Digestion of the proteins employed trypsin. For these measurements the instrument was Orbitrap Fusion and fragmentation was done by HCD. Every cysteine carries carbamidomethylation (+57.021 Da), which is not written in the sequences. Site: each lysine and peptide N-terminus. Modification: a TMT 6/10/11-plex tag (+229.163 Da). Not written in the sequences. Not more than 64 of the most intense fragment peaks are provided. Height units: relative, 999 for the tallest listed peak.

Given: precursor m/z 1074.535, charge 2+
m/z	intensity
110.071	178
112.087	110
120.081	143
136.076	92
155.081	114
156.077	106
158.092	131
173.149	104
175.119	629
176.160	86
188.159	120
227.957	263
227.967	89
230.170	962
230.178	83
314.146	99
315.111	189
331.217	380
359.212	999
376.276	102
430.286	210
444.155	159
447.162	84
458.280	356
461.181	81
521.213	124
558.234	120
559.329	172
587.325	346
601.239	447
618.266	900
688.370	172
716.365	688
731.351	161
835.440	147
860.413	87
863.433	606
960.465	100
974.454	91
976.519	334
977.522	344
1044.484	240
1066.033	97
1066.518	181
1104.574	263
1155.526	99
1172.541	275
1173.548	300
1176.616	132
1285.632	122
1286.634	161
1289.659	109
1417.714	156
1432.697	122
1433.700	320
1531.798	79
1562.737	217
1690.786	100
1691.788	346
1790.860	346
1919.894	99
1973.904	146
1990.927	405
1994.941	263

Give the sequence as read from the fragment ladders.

The precursor m/z of 1074.535 at charge 2+ translates to a neutral mass of 2147.055 Da.

y series, C-terminal residue first, counted from water plus a proton (19.018):
y1 175.119: +156.101 = R
y ion 521.213: +346.094 = a gap that fits C(+57.02) + W (order open)
y ion 618.266: +97.053 = P
y ion 731.351: +113.085 = L/I
y ion 1044.484: +313.133 = a stretch of undetermined residues
y ion 1172.541: +128.057 = Q
y ion 1285.632: +113.091 = L/I
y ion 1432.697: +147.065 = F
y ion 1690.786: +258.089 = a gap consistent with E + E
Last y ion to MH+: 457.28 = a gap that fits D + L/I, or E + V, after taking off the terminal +229.16 (order open)

b series, N-terminal residue first, counted from a proton (1.007):
b1 359.212: +358.205 = E with the terminal +229.16
b2 458.280: +99.068 = V
b3 587.325: +129.045 = E
b4 716.365: +129.040 = E
b5 863.433: +147.068 = F
b6 976.519: +113.086 = L/I
b7 1104.574: +128.055 = Q
b9 1289.659: +185.085 = a gap that fits A + N, or G + Q (order open)
b10 1417.714: +128.055 = Q

These steps get as far as EVEEFLQ{185.085}QLP{346.094}R, leaving the gaps open. Read L as L or I.

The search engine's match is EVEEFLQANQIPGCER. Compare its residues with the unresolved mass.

- AN: calculated 185.080, observed 185.085
- GC[Carbamidomethyl]E: calculated 346.095, observed 346.094
Peptide mass: 2147.052 Da (calculated).

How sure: 99%
Ions assigned: y(1) = 175.119, y(4) = 521.213, y(5) = 618.266, y(6) = 731.351, y(9) = 1044.484, y(10) = 1172.541, y(11) = 1285.632, y(12) = 1432.697, y(14) = 1690.786, b(1) = 359.212, b(2) = 458.280, b(3) = 587.325, b(4) = 716.365, b(5) = 863.433, b(6) = 976.519, b(7) = 1104.574, b(9) = 1289.659, b(10) = 1417.714, y(1)-NH3 = 158.092, y(3)-NH3 = 447.162, y(5)-NH3 = 601.239, y(10)-NH3 = 1155.526, a(1) = 331.217, a(2) = 430.286, a(3) = 559.329, a(4) = 688.370, a(5) = 835.440, int. PG = 155.081, int. QAN = 314.146, int. PGC = 315.111, int. PGCE = 444.155, imm. R-NH3 = 112.087, imm. F = 120.081, tag ion = 230.170, b(6) 13C = 977.522, y(10) 13C = 1173.548, y(11) 13C = 1286.634